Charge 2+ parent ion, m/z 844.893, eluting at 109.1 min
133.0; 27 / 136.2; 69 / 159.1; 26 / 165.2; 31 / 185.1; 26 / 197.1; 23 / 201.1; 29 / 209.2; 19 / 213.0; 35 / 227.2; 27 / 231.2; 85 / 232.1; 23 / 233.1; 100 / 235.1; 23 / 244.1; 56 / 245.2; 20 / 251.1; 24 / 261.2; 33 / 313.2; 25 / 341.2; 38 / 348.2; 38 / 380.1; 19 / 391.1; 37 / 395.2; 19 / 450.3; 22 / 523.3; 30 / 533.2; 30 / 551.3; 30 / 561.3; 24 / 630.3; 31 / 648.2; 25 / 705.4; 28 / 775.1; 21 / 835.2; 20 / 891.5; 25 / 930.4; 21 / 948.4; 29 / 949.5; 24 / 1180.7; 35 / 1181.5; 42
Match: WGFC(+57.02)PDQGYSLFLV
ID confidence: 0.99
Competing matches: n/a
Modifications: carbamidomethylation on C4
Monoisotopic mass: 1687.7705 Da
Intensity explained: 36%
Bonds covered: 7 of 13
Peptide ends: one end was not made by the enzyme
Residues the ladder does not order: W1-G2, D6-Q7, Y9-F12, L13-V14
Peak labels:
  231.2 y2
  244.1 b2
  391.1 b3
  551.3 b4
  648.2 b5
  891.5 b7
  948.4 b8
  533.2 b4-H2O
  630.3 b5-H2O
  930.4 b8-H2O
  523.3 a4
  136.2 immonium Y

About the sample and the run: The sample was digested using trypsin. The fragmentation method was HCD. The fragment scans are low resolution (about ±0.5 m/z).